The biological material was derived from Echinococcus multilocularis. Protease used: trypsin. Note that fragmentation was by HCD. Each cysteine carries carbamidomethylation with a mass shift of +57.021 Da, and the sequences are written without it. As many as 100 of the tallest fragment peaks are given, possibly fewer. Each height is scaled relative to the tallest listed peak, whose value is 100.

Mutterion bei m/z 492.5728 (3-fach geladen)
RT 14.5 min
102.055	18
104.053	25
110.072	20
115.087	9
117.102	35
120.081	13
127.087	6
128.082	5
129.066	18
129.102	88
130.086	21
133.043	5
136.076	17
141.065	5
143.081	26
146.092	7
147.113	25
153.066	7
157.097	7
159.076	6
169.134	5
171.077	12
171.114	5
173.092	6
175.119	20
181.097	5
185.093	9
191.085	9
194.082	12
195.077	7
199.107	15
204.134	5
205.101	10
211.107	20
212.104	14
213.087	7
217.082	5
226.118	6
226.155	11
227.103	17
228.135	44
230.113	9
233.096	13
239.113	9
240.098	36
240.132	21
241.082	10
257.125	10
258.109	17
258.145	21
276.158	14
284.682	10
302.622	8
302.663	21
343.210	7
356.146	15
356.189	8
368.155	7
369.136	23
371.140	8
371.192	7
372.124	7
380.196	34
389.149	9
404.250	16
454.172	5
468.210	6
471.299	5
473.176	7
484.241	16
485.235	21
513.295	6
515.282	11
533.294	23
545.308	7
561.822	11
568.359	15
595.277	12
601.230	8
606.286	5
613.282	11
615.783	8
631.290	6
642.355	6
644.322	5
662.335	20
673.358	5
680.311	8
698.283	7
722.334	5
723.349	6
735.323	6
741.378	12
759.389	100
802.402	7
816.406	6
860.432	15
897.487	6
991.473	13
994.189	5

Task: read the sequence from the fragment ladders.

Taking the precursor at m/z 492.5728 with its charge of 3+, we get a neutral mass of 1474.697 Da.

Here is the y series, read from the C-terminus and starting from water plus a proton (19.018):
y1 147.113: +128.095 = K
y2 276.158: +129.045 = E
y3 404.250: +128.092 = K
y4 533.294: +129.044 = E
y5 662.335: +129.041 = E
y6 759.389: +97.054 = P
y7 860.432: +101.043 = T
y8 991.473: +131.041 = M
What is left from the last y ion to MH+: 484.23 = a gap of unknown composition

Here is the b series, read from the N-terminus and starting from a proton (1.007):
b2 228.135: +227.128 = possibly A + R, or L/I + N, or Q + V (order not shown)
b3 356.189: +128.054 = Q
b4 485.235: +129.046 = E

From these steps alone: [227.128]QEMTPEEKEK.

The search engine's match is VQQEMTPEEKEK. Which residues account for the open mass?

VQ accounts for the 227.128 gap (calc. 227.127).
The whole peptide comes to 1474.697 Da, against 1474.697 measured.

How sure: 0.99
Peaks accounted for: imm. E = 102.055, imm. M = 104.053, y1-H2O = 129.102, y1-NH3 = 130.086, y1 = 147.113, b2-NH3 = 211.107, b2 = 228.135, y2-H2O = 258.145, y2 = 276.158, int PEE = 356.146, b3 = 356.189, int QEM-H2O = 371.140, y6-H2O^2 = 371.192, y6^2 = 380.196, int QEM = 389.149, y3 = 404.250, b4-NH3 = 468.210, int PEEK = 484.241, b4 = 485.235, y4-H2O = 515.282, y4 = 533.294, int PEEKE = 613.282, y10-H2O^2 = 615.783, y5-H2O = 644.322, y5 = 662.335, y11-NH3^2 = 680.311, y6-H2O = 741.378, y6 = 759.389, y7 = 860.432, y8 = 991.473